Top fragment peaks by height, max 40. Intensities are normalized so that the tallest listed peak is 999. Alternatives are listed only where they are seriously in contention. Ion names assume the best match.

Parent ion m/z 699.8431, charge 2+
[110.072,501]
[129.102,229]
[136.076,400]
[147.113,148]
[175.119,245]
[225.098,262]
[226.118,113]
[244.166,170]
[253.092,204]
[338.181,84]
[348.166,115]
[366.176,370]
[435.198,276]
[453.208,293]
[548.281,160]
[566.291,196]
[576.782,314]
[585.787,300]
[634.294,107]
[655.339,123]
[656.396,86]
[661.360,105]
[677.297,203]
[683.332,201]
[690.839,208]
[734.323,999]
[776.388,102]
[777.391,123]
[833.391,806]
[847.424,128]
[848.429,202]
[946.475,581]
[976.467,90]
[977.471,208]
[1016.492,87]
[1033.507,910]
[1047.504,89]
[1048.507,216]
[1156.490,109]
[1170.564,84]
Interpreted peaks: 110.072 [Imm-H], 175.119 [y(1)], 225.098 [int HS], 253.092 [int DH], 338.181 [a(3)], 348.166 [b(3)-H2O], 366.176 [b(3)], 435.198 [b(4)-H2O], 453.208 [b(4)], 548.281 [b(5)-H2O], 566.291 [b(5)], 576.782 [y(10)-H2O++], 585.787 [y(10)++], 634.294 [y(11)-H2O++], 677.297 [y(5)], 690.839 [precursor-H2O++], 734.323 [y(6)], 833.391 [y(7)], 946.475 [y(8)], 1033.507 [y(9)], 1170.564 [y(10)]
Interpretation: IDHSLVGNVC[Carbamidomethyl]ER
Estimated probability: 99%
Formula: C57H95N19O20S | Precursor error: -0.4 ppm | Bond coverage: 7 of 11 | Stretches of unproven order: I1-D2, N8-E11

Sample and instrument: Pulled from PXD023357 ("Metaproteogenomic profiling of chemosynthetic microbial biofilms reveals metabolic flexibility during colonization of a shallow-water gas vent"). Experimental condition: organism: microbial mat metagenome (Epsilon- and Gammaproteobacteria); material: filamentous microbial biofilm; setting: shallow-water marine gas vent, about 3 m depth; extract: total protein, Laemmli buffer and urea, in-gel trypsin digest; method: label-free nanoLC-MS/MS, C18, Q Exactive HF, data-dependent acquisition. Digestion of the proteins employed trypsin.